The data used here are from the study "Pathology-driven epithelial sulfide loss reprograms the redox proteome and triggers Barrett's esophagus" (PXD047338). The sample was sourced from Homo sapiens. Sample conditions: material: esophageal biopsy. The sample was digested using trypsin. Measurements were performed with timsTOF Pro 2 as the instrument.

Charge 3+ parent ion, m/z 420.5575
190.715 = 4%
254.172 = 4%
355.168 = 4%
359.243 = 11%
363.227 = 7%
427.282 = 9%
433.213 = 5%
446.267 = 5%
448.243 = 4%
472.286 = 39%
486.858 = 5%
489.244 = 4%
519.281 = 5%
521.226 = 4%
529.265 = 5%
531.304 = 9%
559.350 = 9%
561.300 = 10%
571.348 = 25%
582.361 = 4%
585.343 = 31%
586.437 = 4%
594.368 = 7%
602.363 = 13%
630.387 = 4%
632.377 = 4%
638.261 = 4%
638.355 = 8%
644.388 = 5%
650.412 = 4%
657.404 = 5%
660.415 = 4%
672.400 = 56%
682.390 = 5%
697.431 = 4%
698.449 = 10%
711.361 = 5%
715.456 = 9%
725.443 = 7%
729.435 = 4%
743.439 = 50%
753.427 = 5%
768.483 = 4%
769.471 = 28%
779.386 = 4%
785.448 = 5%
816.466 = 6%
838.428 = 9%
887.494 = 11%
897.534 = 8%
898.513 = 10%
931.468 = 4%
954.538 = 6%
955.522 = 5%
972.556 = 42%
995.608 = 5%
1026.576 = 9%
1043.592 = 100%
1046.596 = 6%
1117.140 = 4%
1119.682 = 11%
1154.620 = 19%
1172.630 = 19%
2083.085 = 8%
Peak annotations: 585.343 is y5-NH3, 715.456 is y6, 768.483 is y7-H2O, 769.471 is y7-NH3, 898.513 is y8-NH3, 954.538 is y9-H2O, 955.522 is y9-NH3, 972.556 is y9, 1026.576 is y10-NH3, 1043.592 is y10, 1154.620 is y11-H2O, 1172.630 is y11
Peptide: SEAGEALSALRR
Est. probability: 0.90
Formula: C51H90N18O19
Calculated mass: 1258.6630 Da
Precursor error: -9.7 ppm
Intensity explained: 38%
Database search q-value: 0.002
Source protein: BICD family-like cargo adapter 2 (BICDL2, A1A5D9)
Protein positions: 260-271
Protein's organism: Homo sapiens